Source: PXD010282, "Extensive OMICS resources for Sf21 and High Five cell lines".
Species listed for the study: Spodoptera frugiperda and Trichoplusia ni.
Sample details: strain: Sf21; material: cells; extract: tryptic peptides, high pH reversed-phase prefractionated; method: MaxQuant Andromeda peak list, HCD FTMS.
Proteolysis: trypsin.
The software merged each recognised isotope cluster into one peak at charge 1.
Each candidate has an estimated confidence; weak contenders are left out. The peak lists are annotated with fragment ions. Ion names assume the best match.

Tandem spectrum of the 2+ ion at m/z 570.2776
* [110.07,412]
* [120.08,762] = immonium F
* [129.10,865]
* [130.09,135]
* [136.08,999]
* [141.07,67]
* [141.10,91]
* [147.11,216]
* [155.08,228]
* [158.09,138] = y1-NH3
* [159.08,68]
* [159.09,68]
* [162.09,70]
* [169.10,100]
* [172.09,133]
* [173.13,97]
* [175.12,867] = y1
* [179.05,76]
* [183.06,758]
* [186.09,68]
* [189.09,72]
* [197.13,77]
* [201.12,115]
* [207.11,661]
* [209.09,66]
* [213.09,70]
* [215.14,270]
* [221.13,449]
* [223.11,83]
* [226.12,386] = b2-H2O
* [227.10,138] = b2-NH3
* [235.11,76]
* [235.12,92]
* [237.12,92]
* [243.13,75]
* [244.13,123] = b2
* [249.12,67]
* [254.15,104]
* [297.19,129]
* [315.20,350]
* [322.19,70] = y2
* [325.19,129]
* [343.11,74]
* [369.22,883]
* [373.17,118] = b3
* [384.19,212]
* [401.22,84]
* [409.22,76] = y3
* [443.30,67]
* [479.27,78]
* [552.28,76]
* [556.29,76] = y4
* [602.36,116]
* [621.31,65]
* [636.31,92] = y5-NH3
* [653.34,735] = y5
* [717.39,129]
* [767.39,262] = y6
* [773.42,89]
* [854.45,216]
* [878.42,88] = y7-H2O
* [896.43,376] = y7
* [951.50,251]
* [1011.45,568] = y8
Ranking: {"KDENPFSFR": 0.99}
Molecular formula: C51H74N14O16
Monoisotopic mass: 1138.5407 Da
Share of listed intensity explained: 33%
Precursor neutral mass: 1138.541 Da